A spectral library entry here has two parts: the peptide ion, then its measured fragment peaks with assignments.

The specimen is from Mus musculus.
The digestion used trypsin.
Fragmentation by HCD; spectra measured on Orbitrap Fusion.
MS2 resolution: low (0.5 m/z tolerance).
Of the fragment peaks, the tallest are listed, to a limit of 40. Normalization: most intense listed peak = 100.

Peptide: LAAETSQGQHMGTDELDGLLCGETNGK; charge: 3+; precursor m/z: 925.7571
> 1332.00 [27] y26++
> 1297.18 [49]
> 1296.20 [67] y25++
> 1260.73 [28] y24++
> 1252.82 [23]
> 1251.80 [23]
> 1197.20 [36]
> 1196.25 [57] y23++
> 1146.66 [26]
> 1145.61 [61] y22++
> 1107.59 [39] y11 13C
> 1106.49 [60] y11
> 1093.52 [29]
> 1084.52 [24]
> 1060.42 [20]
> 1039.29 [20]
> 1038.34 [46] y20++
> 991.49 [59] y10
> 946.53 [20]
> 921.59 [26] b18++
> 907.03 [24]
> 893.21 [18] b17++
> 886.54 [19] b9
> 835.96 [30]
> 829.63 [19]
> 822.26 [33] y8 13C
> 821.39 [98] y8
> 779.02 [29] b15++
> 714.40 [23] b14++
> 709.34 [31] y7 13C
> 708.32 [100] y7
> 606.59 [16] y6 13C
> 605.40 [42] y6
> 419.20 [30] y4
> 385.22 [24] b4
> 318.12 [21] y3
> 256.12 [36] b3
> 201.11 [27]
> 185.09 [87] b2
> 157.14 [63] a2
Conf.: firm

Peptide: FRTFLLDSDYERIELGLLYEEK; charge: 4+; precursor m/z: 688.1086
> 1043.19 [19] y17++
> 1035.65 [26]
> 1034.71 [23]
> 1033.62 [14]
> 987.56 [32]
> 986.70 [100] y16++
> 979.06 [43]
> 978.27 [39]
> 929.55 [57]
> 928.79 [36] y15++
> 894.42 [26]
> 893.58 [59] b14++ or b7
> 885.62 [39] y14++
> 875.13 [43]
> 851.47 [27] y7
> 828.14 [49] y13++
> 794.26 [28]
> 793.37 [25]
> 778.51 [24] b6
> 771.70 [20]
> 746.58 [27] y12++
> 743.95 [29]
> 682.15 [29]
> 681.32 [33] y5
> 666.32 [30] b5 13C
> 665.40 [71] b5
> 569.21 [14] y4 13C
> 568.26 [36] y4
> 552.34 [23] b4
> 432.07 [15]
> 431.04 [16]
> 405.25 [15] y3 or b3
> 375.83 [23]
> 319.13 [16]
> 227.22 [14]
> 201.16 [17]
> 147.06 [15] y1
> 136.13 [25] imm. Y
> 129.12 [22] y1-H2O
> 120.27 [14]
Conf.: firm